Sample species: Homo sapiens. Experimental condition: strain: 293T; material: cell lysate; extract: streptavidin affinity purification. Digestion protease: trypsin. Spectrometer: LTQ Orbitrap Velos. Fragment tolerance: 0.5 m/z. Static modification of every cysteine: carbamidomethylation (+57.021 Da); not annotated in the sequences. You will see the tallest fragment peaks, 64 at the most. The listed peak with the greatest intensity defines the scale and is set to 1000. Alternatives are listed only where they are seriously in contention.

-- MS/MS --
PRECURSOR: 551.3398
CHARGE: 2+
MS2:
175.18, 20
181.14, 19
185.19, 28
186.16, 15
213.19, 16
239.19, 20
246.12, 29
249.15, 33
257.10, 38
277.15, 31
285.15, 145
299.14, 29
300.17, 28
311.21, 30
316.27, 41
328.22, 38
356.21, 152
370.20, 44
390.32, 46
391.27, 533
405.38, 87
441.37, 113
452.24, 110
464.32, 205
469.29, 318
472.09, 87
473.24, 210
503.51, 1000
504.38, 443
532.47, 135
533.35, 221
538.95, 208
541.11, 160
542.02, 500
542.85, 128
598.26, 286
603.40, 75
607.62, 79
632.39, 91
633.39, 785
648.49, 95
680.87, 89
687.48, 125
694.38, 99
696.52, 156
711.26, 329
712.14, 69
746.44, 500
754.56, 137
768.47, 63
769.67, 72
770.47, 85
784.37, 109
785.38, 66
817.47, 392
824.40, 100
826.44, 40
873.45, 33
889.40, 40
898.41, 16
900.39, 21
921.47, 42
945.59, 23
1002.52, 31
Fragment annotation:
y1	181.14
a3	257.10
y2-NH3	277.15
b3	285.15
a4	328.22
b4	356.21
y3	391.27
b5-NH3	452.24
y8-H2O^2+	464.32
b5	469.29
y8^2+	473.24
y4	504.38
p-H2O^2+	542.02
b6	598.26
y5	633.39
b7-NH3	694.38
b7	711.26
b7 isotope	712.14
y6	746.44
y7	817.47
b9	921.47
y8	945.59
y9	1002.52
Putative peptide: VGQALELPLR(+6)
Estimated confidence: near certain, 99%
Runners-up: nothing close
PTMs: a heavy SILAC label on R10
Elemental formula: C43[13C]6H86N14O14
Calculated monoisotopic mass: 1100.6649 Da
Error: +0.1 ppm
Share of listed intensity explained: 57%
Bonds covered: 8 of 9
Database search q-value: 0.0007
Protein's organism: Homo sapiens
Neutral mass: 1100.665 Da